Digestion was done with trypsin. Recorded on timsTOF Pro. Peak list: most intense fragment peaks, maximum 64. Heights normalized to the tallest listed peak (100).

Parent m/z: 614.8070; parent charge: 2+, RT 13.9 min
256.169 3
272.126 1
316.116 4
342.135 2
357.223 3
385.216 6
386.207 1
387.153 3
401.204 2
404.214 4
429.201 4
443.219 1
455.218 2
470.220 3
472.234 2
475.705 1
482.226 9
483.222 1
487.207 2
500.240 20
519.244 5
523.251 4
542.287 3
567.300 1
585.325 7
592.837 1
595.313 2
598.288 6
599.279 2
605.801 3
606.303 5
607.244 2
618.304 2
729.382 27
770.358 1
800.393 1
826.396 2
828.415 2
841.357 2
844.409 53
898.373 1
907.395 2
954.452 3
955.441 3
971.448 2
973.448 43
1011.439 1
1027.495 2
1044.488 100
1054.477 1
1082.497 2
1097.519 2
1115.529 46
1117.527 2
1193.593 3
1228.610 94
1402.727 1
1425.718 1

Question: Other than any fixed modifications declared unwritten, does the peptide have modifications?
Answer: The answer is no.

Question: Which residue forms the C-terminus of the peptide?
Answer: Lysine (K).

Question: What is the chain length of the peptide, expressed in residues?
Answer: Length: 11 residues.

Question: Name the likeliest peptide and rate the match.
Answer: IAAEDIPDEQK [99%]

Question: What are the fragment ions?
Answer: 404.21: y3, 519.24: y4, 729.38: y6, 844.41: y7, 973.45: y8, 1044.49: y9, 1115.53: y10, 256.17: b3, 385.22: b4, 500.24: b5, 954.45: b9, 1082.50: b10, 386.21: y3-H2O, 598.29: y5-H2O, 599.28: y5-NH3, 826.40: y7-H2O, 955.44: y8-H2O, 1097.52: y10-H2O, 482.23: b5-H2O, 595.31: b6-H2O, 605.80: precursor-H2O++, 606.30: precursor-NH3++, 1228.61: precursor, 272.13: AAE internal, 316.12: AED internal, 387.15: AAED internal, 429.20: AEDI internal, 455.22: EDIP internal

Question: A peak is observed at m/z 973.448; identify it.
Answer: m/z 973.448 corresponds to y8, i.e. the last 8 residues (EDIPDEQK), charge 1+.

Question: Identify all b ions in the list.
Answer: b3, b4, b5, b9 and b10.

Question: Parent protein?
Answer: 5'-nucleotidase (L914_03421, W2NWC8), residues 223 to 233 (other genes whose proteins hold it: 4).

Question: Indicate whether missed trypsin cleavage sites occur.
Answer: No site was missed.